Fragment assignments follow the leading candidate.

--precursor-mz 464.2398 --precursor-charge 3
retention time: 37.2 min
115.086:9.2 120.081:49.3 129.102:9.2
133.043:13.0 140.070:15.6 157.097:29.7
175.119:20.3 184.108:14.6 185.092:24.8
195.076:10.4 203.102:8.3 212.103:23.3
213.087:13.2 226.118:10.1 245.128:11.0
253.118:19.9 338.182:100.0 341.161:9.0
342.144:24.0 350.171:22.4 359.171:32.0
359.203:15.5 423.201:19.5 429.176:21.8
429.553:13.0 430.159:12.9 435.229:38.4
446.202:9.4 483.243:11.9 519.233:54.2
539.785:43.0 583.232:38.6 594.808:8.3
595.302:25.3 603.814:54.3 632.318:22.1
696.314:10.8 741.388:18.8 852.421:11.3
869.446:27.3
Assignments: 157.097 (a2+); 175.119 (y1+); 185.092 (b2+); 338.182 (y2+); 435.229 (y10+++); 483.243 (y7++); 539.785 (y8++); 594.808 (y9-H2O++); 595.302 (y9-NH3++); 603.814 (y9++)
ID: SPQLENLRDYR
Certainty: almost certain, 99%
Modifications: none
Molecular formula: C59H95N19O20
Calculated monoisotopic mass: 1389.7001 Da
Precursor error: -1.8 ppm
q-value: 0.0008
Precursor neutral mass: 1389.698 Da

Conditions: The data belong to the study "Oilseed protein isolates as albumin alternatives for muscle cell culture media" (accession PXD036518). Experimental condition: organism: Glycine max; material: soybean protein isolate; extract: alkaline extraction, acid precipitation, soluble at pH 7.2, ultrafiltration 3 kDa. The peptides come from proteins digested with trypsin. Mass spectrometer Orbitrap Exploris 480, fragmentation HCD.